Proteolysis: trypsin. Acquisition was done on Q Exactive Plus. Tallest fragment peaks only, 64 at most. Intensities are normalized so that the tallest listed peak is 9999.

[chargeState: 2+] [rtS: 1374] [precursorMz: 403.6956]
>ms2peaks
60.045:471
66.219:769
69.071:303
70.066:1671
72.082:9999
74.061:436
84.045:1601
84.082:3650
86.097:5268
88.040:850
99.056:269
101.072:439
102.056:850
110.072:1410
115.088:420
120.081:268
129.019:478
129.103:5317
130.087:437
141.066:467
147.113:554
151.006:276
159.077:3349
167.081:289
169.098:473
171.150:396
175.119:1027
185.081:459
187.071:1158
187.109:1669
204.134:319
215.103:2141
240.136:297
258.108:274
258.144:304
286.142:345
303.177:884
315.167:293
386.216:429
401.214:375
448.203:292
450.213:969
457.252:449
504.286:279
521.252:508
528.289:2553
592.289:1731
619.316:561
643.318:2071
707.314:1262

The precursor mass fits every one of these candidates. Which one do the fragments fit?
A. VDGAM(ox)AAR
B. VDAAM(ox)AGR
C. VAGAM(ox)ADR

VDAAM(ox)AGR, option B.

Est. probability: 0.99
Peak assignments: [(72.082, "Imm-V"), (528.289, "y(6)-CH4SO"), (215.103, "b(2)"), (643.318, "y(7)-CH4SO"), (592.289, "y(6)"), (187.109, "a(2)"), (707.314, "y(7)"), (175.119, "y(1)"), (450.213, "y(4)"), (303.177, "y(3)"), (88.040, "Imm-D"), (521.252, "y(5)"), (457.252, "y(5)-CH4SO"), (386.216, "y(4)-CH4SO"), (286.142, "b(3)"), (258.144, "a(3)"), (258.108, "int DAA")]